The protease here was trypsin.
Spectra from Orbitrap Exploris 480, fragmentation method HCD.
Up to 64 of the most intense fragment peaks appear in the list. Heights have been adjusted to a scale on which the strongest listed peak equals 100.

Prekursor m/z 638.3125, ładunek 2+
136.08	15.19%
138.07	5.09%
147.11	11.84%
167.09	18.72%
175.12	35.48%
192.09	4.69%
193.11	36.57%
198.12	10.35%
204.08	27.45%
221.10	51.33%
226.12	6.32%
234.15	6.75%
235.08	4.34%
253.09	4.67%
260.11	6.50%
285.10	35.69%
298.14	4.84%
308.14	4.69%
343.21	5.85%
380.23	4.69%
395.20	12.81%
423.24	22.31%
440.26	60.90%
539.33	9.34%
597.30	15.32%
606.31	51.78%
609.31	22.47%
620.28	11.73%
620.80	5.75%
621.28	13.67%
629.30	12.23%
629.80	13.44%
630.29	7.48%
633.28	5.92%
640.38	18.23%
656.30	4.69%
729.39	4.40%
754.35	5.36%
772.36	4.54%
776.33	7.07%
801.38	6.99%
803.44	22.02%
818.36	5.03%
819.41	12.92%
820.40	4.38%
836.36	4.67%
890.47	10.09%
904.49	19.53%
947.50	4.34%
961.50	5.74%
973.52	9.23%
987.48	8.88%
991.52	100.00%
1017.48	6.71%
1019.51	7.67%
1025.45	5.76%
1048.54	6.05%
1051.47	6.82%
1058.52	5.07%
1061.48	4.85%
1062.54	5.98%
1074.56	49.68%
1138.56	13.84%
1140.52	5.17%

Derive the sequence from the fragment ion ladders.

In neutral form, the 2+ precursor at m/z 638.3125 has a mass of 1274.610 Da.

y series, C-terminal end first, starting from the mass of water plus a proton (19.018):
y1 175.12: +156.10 = R
y3 343.21: +168.09 = a gap consistent with A + P
y4 440.26: +97.05 = P
y5 539.33: +99.07 = V
y6 640.38: +101.05 = T
y7 803.44: +163.06 = Y
y8 904.49: +101.05 = T
y9 991.52: +87.03 = S
y10 1138.56: +147.04 = M(+15.99)
Whole peptide (MH+) minus the last y ion: 137.06 = H

Series: b; read from: N-terminus; start: a proton (1.007):
b2 285.10: +284.09 = a gap consistent with H + M(+15.99)
b? 836.36: +551.26 = a gap (residues unknown)

Sequence with mass gaps: HM[Oxidation]STYTVP{168.09}R.

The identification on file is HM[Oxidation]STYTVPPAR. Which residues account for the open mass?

- PA: calculated 168.090, observed 168.09
Total: 1274.608 Da calculated, 1274.610 Da from the precursor.

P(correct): 99%
Peak labels:
* 175.12 = y1
* 343.21 = y3
* 440.26 = y4
* 539.33 = y5
* 640.38 = y6
* 803.44 = y7
* 904.49 = y8
* 991.52 = y9
* 1138.56 = y10
* 285.10 = b2
* 836.36 = b7
* 423.24 = y4-NH3
* 973.52 = y9-H2O
* 1074.56 = y10-CH4SO
* 221.10 = b2-CH4SO
* 308.14 = b3-CH4SO
* 772.36 = b7-CH4SO
* 818.36 = b7-H2O
* 606.31 = p-CH4SO^2
* 629.30 = p-H2O^2
* 629.80 = p-NH3^2
* 235.08 = internal M[Oxidation]S
* 136.08 = Imm-Y